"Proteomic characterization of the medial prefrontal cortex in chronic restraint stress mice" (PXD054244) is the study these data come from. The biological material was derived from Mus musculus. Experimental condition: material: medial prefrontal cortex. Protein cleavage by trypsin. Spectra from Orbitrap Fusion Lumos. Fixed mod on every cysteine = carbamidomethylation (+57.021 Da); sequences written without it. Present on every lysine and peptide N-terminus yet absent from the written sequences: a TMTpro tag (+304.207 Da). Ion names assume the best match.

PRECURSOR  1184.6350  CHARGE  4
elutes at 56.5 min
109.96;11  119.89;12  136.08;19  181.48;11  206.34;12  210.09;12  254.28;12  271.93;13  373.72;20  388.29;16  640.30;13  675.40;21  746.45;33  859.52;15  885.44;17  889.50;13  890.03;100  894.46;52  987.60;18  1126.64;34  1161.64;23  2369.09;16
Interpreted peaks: b11++ at 890.03, y14++ at 894.46, b15++ at 1126.64, b5 at 746.45, y8 at 1161.64, b4 at 675.40, imm Y at 136.08, b7 at 987.60, y14-H2O++ at 885.44, b6 at 859.52
Proposed sequence: GLAEALQMEVKPYNVYVTVAYPPDTDTPGLAEENK
P(correct): 0.60